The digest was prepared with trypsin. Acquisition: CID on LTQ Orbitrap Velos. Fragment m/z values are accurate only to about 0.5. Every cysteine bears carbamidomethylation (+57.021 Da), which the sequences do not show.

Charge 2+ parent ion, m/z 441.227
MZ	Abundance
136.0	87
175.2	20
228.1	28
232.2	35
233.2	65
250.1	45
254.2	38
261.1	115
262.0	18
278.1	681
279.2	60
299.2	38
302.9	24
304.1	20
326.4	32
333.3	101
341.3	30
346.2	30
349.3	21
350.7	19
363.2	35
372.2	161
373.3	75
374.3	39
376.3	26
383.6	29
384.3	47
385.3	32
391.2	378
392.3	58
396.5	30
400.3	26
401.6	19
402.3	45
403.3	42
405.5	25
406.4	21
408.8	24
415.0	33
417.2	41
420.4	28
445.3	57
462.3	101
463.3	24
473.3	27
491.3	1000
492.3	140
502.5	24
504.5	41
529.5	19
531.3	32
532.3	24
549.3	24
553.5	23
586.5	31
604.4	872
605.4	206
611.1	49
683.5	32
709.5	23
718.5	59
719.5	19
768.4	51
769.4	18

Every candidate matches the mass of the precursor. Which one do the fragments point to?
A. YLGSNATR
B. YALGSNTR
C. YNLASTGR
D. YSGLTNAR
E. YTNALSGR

Best fit: C

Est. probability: 99%
Labelled peaks: 175.2 y1, 232.2 y2, 250.1 a2, 261.1 b2-17, 278.1 b2, 333.3 y3, 363.2 a3, 391.2 b3, 392.3 b3 M+1, 402.3 y4-18, 445.3 b4-17, 462.3 b4, 463.3 b4 M+1, 473.3 y5-18, 491.3 y5, 492.3 y5 M+1, 531.3 b5-18, 549.3 b5, 604.4 y6, 605.4 y6 M+1